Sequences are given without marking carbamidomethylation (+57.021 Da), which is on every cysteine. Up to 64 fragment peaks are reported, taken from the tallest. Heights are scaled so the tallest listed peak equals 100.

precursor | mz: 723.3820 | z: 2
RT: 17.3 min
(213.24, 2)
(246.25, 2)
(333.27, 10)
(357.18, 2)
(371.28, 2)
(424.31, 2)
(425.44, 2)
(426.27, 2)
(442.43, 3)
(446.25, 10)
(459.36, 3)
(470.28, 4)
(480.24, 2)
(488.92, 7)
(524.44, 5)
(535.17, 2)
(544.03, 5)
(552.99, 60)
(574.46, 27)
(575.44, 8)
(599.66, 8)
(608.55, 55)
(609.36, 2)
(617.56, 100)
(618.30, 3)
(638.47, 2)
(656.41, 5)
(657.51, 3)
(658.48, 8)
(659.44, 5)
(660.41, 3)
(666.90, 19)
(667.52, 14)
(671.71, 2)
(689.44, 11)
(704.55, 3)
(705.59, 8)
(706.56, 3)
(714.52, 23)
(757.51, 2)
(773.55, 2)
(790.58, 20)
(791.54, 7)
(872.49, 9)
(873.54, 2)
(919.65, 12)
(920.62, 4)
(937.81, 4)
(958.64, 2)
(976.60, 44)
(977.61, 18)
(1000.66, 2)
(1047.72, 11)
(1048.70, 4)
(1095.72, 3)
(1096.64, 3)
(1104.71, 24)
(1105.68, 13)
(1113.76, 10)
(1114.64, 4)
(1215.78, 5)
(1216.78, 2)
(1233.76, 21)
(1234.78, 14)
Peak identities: 213.24 (b2); 246.25 (y2); 333.27 (y3); 442.43 (a5); 446.25 (y4); 470.28 (b5); 488.92 (y9(2+)); 524.44 (y10(2+)); 552.99 (y11(2+)); 574.46 (y5); 575.44 (y5 M+1); 608.55 (y12-H2O(2+)); 617.56 (y12(2+)); 638.47 (b7-H2O); 656.41 (b7); 666.90 (y13(2+)); 689.44 (y6); 714.52 (prec-H2O(2+)); 757.51 (b8); 773.55 (y7-NH3); 790.58 (y7); 791.54 (y7 M+1); 872.49 (b9); 873.54 (b9 M+1); 919.65 (y8); 920.62 (y8 M+1); 958.64 (y9-H2O); 976.60 (y9); 977.61 (y9 M+1); 1000.66 (b10); 1047.72 (y10); 1048.70 (y10 M+1); 1095.72 (b11-H2O); 1096.64 (b11-NH3); 1104.71 (y11); 1105.68 (y11 M+1); 1113.76 (b11); 1114.64 (b11 M+1); 1215.78 (y12-H2O); 1233.76 (y12); 1234.78 (y12 M+1)
Sequence: IVEGAGETDKISAR
Assignment confidence: 99%
Formula: C60H104N18O23
Monoisotopic mass: 1444.7522 Da
Precursor error: -1.9 ppm
Share of listed intensity explained: 86%
Backbone bonds with an ion: 12 of 13
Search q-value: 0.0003
Organism: Bacillus subtilis

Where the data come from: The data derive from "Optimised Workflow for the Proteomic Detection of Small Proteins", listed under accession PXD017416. The sample was taken from Bacillus subtilis subsp. subtilis str. 168. Conditions of this sample: strain: 168 trp+; material: cells (intracellular proteins); extract: Arg-C digest; method: LTQ Orbitrap Elite, CID. Fragmentation type: CID. Fragments were measured at unit resolution, so match them within 0.5 m/z.